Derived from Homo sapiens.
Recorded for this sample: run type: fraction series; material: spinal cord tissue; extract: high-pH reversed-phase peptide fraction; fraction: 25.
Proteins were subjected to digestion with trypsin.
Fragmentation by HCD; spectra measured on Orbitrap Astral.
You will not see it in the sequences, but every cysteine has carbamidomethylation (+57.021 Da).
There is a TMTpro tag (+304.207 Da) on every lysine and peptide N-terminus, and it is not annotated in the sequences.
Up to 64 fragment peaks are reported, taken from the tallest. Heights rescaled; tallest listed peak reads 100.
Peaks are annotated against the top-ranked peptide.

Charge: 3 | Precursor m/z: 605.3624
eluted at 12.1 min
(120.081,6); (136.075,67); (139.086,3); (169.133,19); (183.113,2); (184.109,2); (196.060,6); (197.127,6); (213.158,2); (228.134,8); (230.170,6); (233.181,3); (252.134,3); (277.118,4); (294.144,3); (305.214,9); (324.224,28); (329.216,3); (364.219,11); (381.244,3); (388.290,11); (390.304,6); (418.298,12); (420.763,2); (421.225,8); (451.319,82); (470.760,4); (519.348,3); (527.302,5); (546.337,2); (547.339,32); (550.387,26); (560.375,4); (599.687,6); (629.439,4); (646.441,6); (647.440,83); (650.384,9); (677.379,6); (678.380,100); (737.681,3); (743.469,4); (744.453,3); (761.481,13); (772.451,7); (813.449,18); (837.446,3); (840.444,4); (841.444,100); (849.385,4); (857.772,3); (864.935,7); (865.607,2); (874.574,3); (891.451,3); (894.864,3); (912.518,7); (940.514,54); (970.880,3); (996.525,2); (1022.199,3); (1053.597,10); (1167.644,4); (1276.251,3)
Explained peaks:
451.319 → y1
550.387 → y2
647.440 → y3
324.224 → y3^2+
761.481 → y4
381.244 → y4^2+
874.574 → y5
418.298 → b1
547.339 → b2
678.380 → b3
841.444 → b4
940.514 → b5
1053.597 → b6
1167.644 → b7
743.469 → y4-H2O
744.453 → y4-NH3
390.304 → a1
519.348 → a2
650.384 → a3
813.449 → a4
912.518 → a5
599.687 → precursor-NH3^3+
169.133 → internal PV-CO
197.127 → internal PV
213.158 → internal VL
228.134 → internal LN
136.075 → imm(Y)
305.214 → tag ion
Best hit: LEMYVLNPVK (99%)
Mods: only the fixed ones; Elemental formula: C72[13C]14H142N14[15N]4O21S; Share of listed intensity explained: 82%; Bonds covered: 9 of 9; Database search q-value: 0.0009; Protein: Microtubule-associated protein 1B (MAP1B, P46821)